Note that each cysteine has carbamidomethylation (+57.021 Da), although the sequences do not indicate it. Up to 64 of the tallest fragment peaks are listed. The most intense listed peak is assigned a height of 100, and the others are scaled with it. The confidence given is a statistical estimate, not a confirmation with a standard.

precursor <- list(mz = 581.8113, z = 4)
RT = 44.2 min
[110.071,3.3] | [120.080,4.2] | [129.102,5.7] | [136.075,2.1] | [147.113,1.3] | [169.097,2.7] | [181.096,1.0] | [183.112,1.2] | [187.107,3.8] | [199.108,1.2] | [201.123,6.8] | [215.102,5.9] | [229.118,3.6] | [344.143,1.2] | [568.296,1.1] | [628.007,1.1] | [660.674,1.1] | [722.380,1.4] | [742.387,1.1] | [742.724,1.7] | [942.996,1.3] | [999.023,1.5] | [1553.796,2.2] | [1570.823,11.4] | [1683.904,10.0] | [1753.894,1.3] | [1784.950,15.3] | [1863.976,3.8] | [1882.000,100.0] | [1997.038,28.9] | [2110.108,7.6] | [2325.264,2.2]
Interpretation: VDIDPTIQQVRQEEREQIK
P(correct): 90%
Modifications: none
Formula: C98H166N30O35
Calculated mass: 2323.2132 Da
Error: +1.2 ppm
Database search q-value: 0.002
Species: Mus musculus
Observed mass: 2323.216 Da
Order taken from the database: Q8-I18
Identified fragments: 147.113 = y1; 1570.823 = y12; 1683.904 = y13; 1784.950 = y14; 1882.000 = y15; 628.007 = y15+++; 1997.038 = y16; 999.023 = y16++; 2110.108 = y17; 742.387 = y18+++; 215.102 = b2; 129.102 = y1-H2O; 1553.796 = y12-NH3; 1863.976 = y15-H2O; 187.107 = a2; 181.096 = internal PT-H2O; 199.108 = internal PT; 201.123 = internal DI-CO; 229.118 = internal DI; 344.143 = internal DID; 742.724 = y18+++ iso1

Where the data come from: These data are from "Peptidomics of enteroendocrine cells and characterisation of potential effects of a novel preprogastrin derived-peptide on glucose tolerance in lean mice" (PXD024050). Species: Mus musculus. Protease digestion: not performed. The data come from Q Exactive.